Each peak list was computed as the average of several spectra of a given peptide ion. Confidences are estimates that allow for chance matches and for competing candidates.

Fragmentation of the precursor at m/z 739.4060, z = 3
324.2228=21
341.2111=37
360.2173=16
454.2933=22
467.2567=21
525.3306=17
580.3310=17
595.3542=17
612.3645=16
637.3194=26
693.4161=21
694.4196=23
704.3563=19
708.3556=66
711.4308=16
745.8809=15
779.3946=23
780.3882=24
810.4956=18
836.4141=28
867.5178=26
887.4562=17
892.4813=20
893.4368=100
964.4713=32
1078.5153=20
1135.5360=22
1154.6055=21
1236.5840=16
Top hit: IINIASVVGLTGNAGQANYAAAK [high, 99%]
Modifications: none
Chemical formula: C97H162N28O31
Calculated monoisotopic mass: 2215.1961 Da
Share of listed intensity explained: 68%
Bond coverage: 16 of 22
Peaks accounted for: 341.2111 is b3, 360.2173 is y4, 454.2933 is b4, 525.3306 is b5, 612.3645 is b6, 637.3194 is y6, 693.4161 is b7-H2O, 708.3556 is y7, 711.4308 is b7, 810.4956 is b8, 836.4141 is y8, 867.5178 is b9, 893.4368 is y9, 964.4713 is y10, 1078.5153 is y11, 1135.5360 is y12, 1236.5840 is y13

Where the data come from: Source organism: Zea mays. Peptides were fragmented with CID.